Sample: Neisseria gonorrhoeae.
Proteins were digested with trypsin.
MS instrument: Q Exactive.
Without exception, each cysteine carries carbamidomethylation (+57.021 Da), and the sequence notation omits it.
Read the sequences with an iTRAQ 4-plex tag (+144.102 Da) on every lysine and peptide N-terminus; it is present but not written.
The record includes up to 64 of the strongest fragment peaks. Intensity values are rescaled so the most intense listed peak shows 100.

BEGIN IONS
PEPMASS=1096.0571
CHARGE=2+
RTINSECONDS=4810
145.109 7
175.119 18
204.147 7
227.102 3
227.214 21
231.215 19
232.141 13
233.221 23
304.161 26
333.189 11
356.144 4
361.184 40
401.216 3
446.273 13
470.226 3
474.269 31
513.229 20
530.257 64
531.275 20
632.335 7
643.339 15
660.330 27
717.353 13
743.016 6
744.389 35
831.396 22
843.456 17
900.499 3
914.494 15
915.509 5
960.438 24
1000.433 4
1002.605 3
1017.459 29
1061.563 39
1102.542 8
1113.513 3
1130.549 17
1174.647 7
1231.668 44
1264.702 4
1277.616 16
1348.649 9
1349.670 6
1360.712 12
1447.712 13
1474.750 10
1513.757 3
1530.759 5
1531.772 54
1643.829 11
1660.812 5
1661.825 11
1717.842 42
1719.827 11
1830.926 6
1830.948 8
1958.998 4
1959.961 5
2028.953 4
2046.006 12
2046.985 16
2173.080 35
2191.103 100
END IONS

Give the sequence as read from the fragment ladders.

Converting the precursor at m/z 1096.0571 (2+) to neutral mass gives 2190.100 Da.

From the C-terminus, the y series, with water plus one proton (19.018) as its origin:
y1 175.119: +156.101 = R
y2 304.161: +129.042 = E
y4 530.257: +226.096 = a gap consistent with E + P
y5 643.339: +113.082 = L/I
y6 744.389: +101.050 = T
y7 843.456: +99.067 = V
y8 914.494: +71.038 = A
y9 1061.563: +147.069 = F
y10 1174.647: +113.084 = L/I
y11 1231.668: +57.021 = G
y12 1360.712: +129.044 = E
y13 1474.750: +114.038 = N
y14 1531.772: +57.022 = G
y15 1660.812: +129.040 = E
y16 1717.842: +57.030 = G
y17 1830.926: +113.084 = L/I
y18 1959.961: +129.035 = E
Step from the last y ion to MH+: 231.15 = S with the terminal +144.10

We read the b series from the N-terminus, starting from a proton (1.007):
b1 232.141: +231.134 = S with the terminal +144.10
b2 361.184: +129.043 = E
b3 474.269: +113.085 = L/I
b? 660.330: +186.061 = a gap consistent with W, or A + D, or E + G
b? 717.353: +57.023 = G
b? 831.396: +114.043 = N
b? 960.438: +129.042 = E
b? 1017.459: +57.021 = G
b? 1130.549: +113.090 = L/I
b? 1277.616: +147.067 = F
b? 1348.649: +71.033 = A
b? 1447.712: +99.063 = V

These singly charged ions give only part of the sequence: SELGEGNEGLFAVTL[226.096 Da]ER. Leu and Ile weigh the same, so both are written L.

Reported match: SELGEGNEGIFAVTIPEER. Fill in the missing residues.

226.096 Da is PE, whose residues add up to 226.095.
Calculated mass 2190.093 Da; observed 2190.100 Da.

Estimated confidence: 0.99
Annotated peaks: 145.109 (cleaved tag); 175.119 (y1); 204.147 (a1); 227.102 (PE internal); 232.141 (b1); 304.161 (y2); 333.189 (a2); 356.144 (PEE internal); 361.184 (b2); 446.273 (a3); 474.269 (b3); 513.229 (y4-NH3); 530.257 (y4); 632.335 (a5); 643.339 (y5); 660.330 (b5); 717.353 (b6); 744.389 (y6); 831.396 (b7); 843.456 (y7); 914.494 (y8); 960.438 (b8); 1000.433 (b9-NH3); 1017.459 (b9); 1061.563 (y9); 1102.542 (a10); 1113.513 (b10-NH3); 1130.549 (b10); 1174.647 (y10); 1231.668 (y11); 1277.616 (b11); 1348.649 (b12); 1360.712 (y12); 1447.712 (b13); 1474.750 (y13); 1513.757 (y14-H2O); 1530.759 (b14-H2O); 1531.772 (y14); 1643.829 (b15-H2O); 1660.812 (y15); 1717.842 (y16); 1830.926 (y17); 1959.961 (y18); 2191.103 (precursor)